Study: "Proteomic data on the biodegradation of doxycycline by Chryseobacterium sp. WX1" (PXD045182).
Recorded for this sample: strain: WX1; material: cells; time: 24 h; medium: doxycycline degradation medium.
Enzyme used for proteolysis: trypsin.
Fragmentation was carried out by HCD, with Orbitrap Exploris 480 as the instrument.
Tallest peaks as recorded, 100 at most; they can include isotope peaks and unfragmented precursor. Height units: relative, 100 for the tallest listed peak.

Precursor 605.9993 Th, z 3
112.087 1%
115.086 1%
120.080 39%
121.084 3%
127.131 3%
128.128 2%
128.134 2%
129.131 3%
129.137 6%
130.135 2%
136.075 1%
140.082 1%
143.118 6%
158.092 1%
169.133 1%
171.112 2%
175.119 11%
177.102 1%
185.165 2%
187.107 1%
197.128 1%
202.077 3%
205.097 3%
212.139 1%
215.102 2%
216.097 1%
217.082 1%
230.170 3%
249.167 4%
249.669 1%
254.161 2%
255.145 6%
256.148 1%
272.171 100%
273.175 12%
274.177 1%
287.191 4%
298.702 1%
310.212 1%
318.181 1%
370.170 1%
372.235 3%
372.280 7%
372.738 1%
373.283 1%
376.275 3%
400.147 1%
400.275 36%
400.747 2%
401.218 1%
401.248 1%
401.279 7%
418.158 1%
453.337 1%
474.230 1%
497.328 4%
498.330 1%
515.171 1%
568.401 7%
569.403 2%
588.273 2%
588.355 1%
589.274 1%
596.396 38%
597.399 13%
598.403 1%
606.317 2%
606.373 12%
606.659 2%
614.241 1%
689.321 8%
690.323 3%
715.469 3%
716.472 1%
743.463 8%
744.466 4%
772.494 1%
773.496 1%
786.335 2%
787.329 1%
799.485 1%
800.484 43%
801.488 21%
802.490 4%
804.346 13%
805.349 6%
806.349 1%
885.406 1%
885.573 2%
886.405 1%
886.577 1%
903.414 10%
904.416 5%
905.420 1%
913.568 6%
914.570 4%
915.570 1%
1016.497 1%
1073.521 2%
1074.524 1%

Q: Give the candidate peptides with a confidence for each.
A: {"[TMT6plex]-GIPVFGIVDTNSDPR": "99%"}

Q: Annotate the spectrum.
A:
y1 +R	175.119
y2 +P	272.171
y4 +SD	474.230
y5 +N	588.273
y6 +T	689.321
y7 +D	804.346
y8 +V	903.414
y9 +I	1016.497
y10 +G	1073.521
b1 +[TMT6plex]-G	287.191
b2 +I	400.275
b3 +P	497.328
b4 +V	596.396
b5 +F	743.463
b6 +G	800.484
b7 +I	913.568
y1-17	158.092
y2-18	254.161
y2-17	255.145
y3-17	370.170
y7-18	786.335
y8-18	885.406
a2	372.280
a4	568.401
a5	715.469
a6	772.494
a7	885.573
internal GI-28	143.118
internal PV-28	169.133
internal GI	171.112
internal FG-28	177.102
internal VD-28	187.107
internal PV	197.128
internal FG	205.097
internal VD	215.102
internal TN	216.097
internal DT	217.082
internal IPV	310.212
internal FGI	318.181
internal PVFG	401.218
internal DTNS	418.158
imm(R-17)	112.087
imm(F)	120.080
cleaved tag	230.170
tag reporter	127.131
tag reporter	128.128
tag reporter	128.134
tag reporter	129.131
tag reporter	129.137
tag reporter	130.135
imm(F)+i	121.084
y2-17+i	256.148
y2+i	273.175
y2+2i	274.177
a2+i	373.283
b3+i	498.330
a4+i	569.403
y5+i	589.274
b4+i	597.399
b4+2i	598.403
y6+i	690.323
a5+i	716.472
b5+i	744.466
a6+i	773.496
b6+i	801.488
b6+2i	802.490
y7+i	805.349
y7+2i	806.349
y8-18+i	886.405
a7+i	886.577
y8+i	904.416
y8+2i	905.420
b7+i	914.570
b7+2i	915.570
y10+i	1074.524

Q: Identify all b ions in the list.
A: b1, b2, b3, b4, b5, b6 and b7.

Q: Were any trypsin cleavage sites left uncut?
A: None were missed.

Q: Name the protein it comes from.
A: Small ribosomal subunit protein uS2 (rpsB, A0A411DHX8, Chryseobacterium indologenes), residues 180 to 194; number of other genes with the same peptide: 1.

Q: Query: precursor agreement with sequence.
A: Calculated m/z: 605.9983; error: +1.7 ppm.